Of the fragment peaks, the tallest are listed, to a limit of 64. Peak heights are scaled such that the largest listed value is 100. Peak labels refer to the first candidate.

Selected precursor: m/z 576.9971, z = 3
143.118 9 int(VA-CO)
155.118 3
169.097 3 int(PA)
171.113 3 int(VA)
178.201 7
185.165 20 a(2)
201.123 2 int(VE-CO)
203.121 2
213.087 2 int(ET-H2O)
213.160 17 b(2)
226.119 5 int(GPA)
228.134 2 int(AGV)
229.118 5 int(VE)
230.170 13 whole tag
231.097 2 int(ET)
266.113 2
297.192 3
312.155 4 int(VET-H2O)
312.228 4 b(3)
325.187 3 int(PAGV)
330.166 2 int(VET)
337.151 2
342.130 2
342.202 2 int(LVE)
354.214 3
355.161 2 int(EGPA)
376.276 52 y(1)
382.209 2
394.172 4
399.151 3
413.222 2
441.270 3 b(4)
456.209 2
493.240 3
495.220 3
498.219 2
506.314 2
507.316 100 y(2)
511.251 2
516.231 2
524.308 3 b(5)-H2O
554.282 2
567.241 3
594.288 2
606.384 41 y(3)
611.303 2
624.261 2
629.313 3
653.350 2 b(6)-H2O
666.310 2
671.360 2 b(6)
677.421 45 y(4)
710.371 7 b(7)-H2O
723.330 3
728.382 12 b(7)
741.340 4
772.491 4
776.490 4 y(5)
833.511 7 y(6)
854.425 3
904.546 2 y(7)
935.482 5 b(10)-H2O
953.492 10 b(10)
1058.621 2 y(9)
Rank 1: VLVETEGPAGVAVMK(+229.16) - very strong
Mods: a TMT 6/10/11-plex tag on K15
Elemental formula: C74[13C]4H134N17[15N]O23S
Calculated monoisotopic mass: 1727.9694 Da
Precursor error: +0.0 ppm
Matched intensity: 83%
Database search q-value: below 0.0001
Neutral mass: 1727.969 Da

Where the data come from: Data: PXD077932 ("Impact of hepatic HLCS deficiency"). The sample derives from Mus musculus. Sample details: run type: fraction series; material: liver; genotype: Hlcs floxed; time: 24 h fasted; tmt mix: eGFP-injected control and iCre-injected Hlcs liver knockout; fraction: 15. Proteins were digested with trypsin. Which instrument and fragmentation? Orbitrap Fusion Lumos and HCD.